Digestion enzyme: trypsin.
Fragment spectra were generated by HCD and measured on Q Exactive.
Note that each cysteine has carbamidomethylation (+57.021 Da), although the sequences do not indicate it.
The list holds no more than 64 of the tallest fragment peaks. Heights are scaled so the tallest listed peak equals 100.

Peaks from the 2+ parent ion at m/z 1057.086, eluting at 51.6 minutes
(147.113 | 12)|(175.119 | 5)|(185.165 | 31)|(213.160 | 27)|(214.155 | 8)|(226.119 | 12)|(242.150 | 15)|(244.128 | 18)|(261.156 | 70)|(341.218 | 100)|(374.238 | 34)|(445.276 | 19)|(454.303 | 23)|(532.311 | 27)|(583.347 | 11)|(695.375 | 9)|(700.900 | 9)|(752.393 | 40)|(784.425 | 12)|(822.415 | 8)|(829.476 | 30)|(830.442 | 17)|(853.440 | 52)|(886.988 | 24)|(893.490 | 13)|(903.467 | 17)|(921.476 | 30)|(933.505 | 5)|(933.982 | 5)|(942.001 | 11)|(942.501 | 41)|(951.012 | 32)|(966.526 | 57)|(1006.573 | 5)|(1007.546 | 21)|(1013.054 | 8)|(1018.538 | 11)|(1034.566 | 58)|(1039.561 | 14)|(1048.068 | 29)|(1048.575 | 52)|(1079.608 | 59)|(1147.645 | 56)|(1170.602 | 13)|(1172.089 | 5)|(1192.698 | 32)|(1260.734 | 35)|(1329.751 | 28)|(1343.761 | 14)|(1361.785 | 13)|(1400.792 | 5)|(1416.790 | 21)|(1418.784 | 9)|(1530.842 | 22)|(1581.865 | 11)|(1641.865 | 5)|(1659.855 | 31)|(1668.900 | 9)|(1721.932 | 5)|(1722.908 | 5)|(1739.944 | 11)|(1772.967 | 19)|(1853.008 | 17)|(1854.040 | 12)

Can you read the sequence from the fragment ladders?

The 2+ precursor at m/z 1057.086 corresponds to a neutral mass of 2112.157 Da.

Starting from water plus a proton (19.018), the y series reads from the C-terminus:
y1 147.113: +128.095 = K
y2 261.156: +114.043 = N
y3 374.238: +113.082 = L/I
y4 445.276: +71.038 = A
y5 532.311: +87.035 = S
y6 695.375: +163.064 = Y
y7 752.393: +57.018 = G
y8 853.440: +101.047 = T
y9 966.526: +113.086 = L/I
y10 1079.608: +113.082 = L/I
y11 1192.698: +113.090 = L/I
y12 1329.751: +137.053 = H
y13 1416.790: +87.039 = S
y14 1530.842: +114.052 = N
y16 1772.967: +242.125 = a gap (could be E + L/I, or K + N, in either order)
Going from the last y ion to the whole peptide (MH+): 340.20 = an open gap

b ions, from the N-terminus, starting at a proton (1.007):
b2 213.160: +212.153 = a gap (could be L/I + V, in either order)
b3 341.218: +128.058 = Q
b4 454.303: +113.085 = L/I
b5 583.347: +129.044 = E
b7 784.425: +201.078 = a gap (could be N + S, in either order)
b8 921.476: +137.051 = H
b9 1034.566: +113.090 = L/I
b10 1147.645: +113.079 = L/I
b11 1260.734: +113.089 = L/I
b12 1361.785: +101.051 = T
b14 1581.865: +220.080 = a gap (could be G + Y, in either order)
b15 1668.900: +87.035 = S
b16 1739.944: +71.044 = A
Last b ion to MH+ minus water: 355.21 = an open gap

Reading, N- to C-terminus: <gap 212.153>QLENSHLLLTGYSALNK (unresolved stretches are given as masses). Read L as L or I.

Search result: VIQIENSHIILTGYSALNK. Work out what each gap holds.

- VI: calculated 212.152, observed 212.153
Calculated mass 2112.158 Da; observed 2112.157 Da.

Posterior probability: 99%
Peak assignments:
- 147.113: y1
- 261.156: y2
- 374.238: y3
- 445.276: y4
- 532.311: y5
- 695.375: y6
- 752.393: y7
- 853.440: y8
- 966.526: y9
- 1079.608: y10
- 1192.698: y11
- 1329.751: y12
- 1416.790: y13
- 1530.842: y14
- 1659.855: y15
- 830.442: y15(2+)
- 1772.967: y16
- 886.988: y16(2+)
- 951.012: y17(2+)
- 1007.546: y18(2+)
- 213.160: b2
- 341.218: b3
- 454.303: b4
- 583.347: b5
- 784.425: b7
- 921.476: b8
- 1034.566: b9
- 1147.645: b10
- 1260.734: b11
- 1361.785: b12
- 1418.784: b13
- 1581.865: b14
- 1668.900: b15
- 1739.944: b16
- 1853.008: b17
- 244.128: y2-NH3
- 1641.865: y15-H2O
- 942.001: y17-H2O(2+)
- 942.501: y17-NH3(2+)
- 903.467: b8-H2O
- 1343.761: b12-H2O
- 1400.792: b13-H2O
- 700.900: b13-H2O(2+)
- 1721.932: b16-H2O
- 1722.908: b16-NH3
- 185.165: a2
- 893.490: a8
- 1006.573: a9
- 1048.068: prec-H2O(2+)
- 1048.575: prec-NH3(2+)
- 214.155: internal IQ-CO
- 242.150: internal IQ